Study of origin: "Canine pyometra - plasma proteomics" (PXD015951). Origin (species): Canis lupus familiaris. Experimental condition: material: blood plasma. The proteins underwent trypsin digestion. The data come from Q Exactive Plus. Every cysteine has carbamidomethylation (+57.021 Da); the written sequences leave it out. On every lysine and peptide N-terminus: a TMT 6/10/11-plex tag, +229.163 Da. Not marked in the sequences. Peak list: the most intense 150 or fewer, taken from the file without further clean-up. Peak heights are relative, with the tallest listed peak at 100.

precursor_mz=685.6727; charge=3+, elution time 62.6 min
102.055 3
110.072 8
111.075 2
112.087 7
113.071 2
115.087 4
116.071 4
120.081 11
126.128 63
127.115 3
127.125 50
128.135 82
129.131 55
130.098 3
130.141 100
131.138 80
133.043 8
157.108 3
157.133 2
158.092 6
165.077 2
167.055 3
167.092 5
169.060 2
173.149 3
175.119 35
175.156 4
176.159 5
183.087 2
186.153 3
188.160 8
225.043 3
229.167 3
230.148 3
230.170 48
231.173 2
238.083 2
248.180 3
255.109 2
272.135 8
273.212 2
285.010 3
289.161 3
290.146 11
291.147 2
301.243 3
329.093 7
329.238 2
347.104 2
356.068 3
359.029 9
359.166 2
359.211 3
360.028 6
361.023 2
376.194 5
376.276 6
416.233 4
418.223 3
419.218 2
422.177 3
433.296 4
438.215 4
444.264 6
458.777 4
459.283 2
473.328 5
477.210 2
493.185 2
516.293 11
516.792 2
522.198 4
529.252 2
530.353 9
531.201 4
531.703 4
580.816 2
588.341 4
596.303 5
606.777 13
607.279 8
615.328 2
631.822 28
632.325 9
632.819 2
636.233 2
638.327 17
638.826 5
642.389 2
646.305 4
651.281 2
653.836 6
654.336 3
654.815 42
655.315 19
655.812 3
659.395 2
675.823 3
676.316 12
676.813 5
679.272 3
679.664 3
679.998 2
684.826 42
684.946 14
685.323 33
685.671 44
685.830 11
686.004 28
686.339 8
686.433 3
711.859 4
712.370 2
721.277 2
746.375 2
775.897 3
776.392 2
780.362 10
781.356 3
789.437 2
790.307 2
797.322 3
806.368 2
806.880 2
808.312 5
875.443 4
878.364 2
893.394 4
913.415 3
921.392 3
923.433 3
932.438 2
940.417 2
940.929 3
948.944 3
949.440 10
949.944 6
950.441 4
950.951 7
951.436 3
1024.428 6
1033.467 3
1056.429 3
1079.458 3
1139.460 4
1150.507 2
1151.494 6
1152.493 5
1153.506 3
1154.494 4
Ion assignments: 175.119 -> y1, 289.161 -> y2, 376.194 -> y3, 780.362 -> y6, 1024.428 -> y8, 1139.460 -> y9, 806.368 -> y11 2+, 329.238 -> b1, 444.264 -> b2, 458.777 -> b4 2+, 516.293 -> b5 2+, 580.816 -> b6 2+, 638.327 -> b7 2+, 711.859 -> b8 2+, 775.897 -> b9 2+, 157.108 -> y1-H2O, 158.092 -> y1-NH3, 272.135 -> y2-NH3, 359.166 -> y3-NH3, 878.364 -> y7-NH3, 932.438 -> b12-NH3 2+, 301.243 -> a1, 679.664 -> p-H2O 3+, 685.671 -> p 3+, 102.055 -> immonium E, 112.087 -> immonium R-NH3, 120.081 -> immonium F, 230.170 -> cleaved tag, 126.128 -> tag reporter, 127.125 -> tag reporter, 128.135 -> tag reporter, 129.131 -> tag reporter, 130.141 -> tag reporter, 131.138 -> tag reporter, 231.173 -> cleaved tag M+1, 516.792 -> b5 2+ M+1, 638.826 -> b7 2+ M+1, 679.998 -> p-H2O 3+ M+1, 686.004 -> p 3+ M+1, 686.339 -> p 3+ M+2, 776.392 -> b9 2+ M+1
Putative peptide: VDKDDEDFQESNR
Certainty: 0.99
PTMs: only the fixed ones
Bonds covered: 11 of 12
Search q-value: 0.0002
Stretches of unproven order: K3-D4